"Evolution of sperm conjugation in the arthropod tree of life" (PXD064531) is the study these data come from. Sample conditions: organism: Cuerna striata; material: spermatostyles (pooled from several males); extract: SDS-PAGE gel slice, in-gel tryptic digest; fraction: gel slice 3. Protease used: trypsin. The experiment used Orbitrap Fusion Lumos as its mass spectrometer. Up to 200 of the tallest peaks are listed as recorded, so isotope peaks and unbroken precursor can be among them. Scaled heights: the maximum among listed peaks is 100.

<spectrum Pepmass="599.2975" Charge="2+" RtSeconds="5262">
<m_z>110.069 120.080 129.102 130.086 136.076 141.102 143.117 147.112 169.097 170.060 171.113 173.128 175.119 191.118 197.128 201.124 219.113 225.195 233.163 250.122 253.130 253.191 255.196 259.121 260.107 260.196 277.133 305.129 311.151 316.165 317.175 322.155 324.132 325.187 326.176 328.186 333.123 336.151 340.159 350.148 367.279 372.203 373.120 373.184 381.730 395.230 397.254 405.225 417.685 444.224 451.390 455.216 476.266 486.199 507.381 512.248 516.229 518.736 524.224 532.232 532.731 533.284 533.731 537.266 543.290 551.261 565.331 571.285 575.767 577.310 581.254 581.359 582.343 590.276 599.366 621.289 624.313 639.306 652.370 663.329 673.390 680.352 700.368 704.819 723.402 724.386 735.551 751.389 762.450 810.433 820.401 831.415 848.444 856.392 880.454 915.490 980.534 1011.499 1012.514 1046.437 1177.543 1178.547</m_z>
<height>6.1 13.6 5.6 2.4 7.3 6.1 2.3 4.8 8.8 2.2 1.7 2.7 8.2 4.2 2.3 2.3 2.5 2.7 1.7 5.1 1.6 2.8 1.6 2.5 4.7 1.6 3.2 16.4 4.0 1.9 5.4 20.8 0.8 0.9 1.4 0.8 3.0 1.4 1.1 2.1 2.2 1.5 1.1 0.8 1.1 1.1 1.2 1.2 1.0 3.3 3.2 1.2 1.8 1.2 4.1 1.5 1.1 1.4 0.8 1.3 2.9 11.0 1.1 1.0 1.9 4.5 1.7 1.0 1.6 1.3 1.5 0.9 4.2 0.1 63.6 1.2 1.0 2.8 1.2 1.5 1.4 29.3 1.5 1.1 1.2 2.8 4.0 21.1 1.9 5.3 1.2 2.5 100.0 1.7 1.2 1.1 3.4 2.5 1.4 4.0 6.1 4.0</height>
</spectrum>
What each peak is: 175.119 [y1] | 405.225 [y3] | 476.266 [y4] | 533.284 [y5] | 680.352 [y6] | 751.389 [y7] | 848.444 [y8] | 1011.499 [y9] | 350.148 [b2] | 663.329 [y6-NH3] | 831.415 [y8-NH3] | 322.155 [a2] | 141.102 [internal PA-CO] | 143.117 [internal AV-CO] | 169.097 [internal PA] | 171.113 [internal AV] | 191.118 [internal AF-CO] | 219.113 [internal AF] | 316.165 [internal PAF] | 373.184 [internal PAFG] | 444.224 [internal PAFGA] | 543.290 [internal PAFGAV] | 120.080 [imm F] | 136.076 [imm Y]
Call: WYPAFGAVMR [0.99]
Mass error: +0.3 ppm; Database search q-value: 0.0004; Measured neutral mass: 1196.580 Da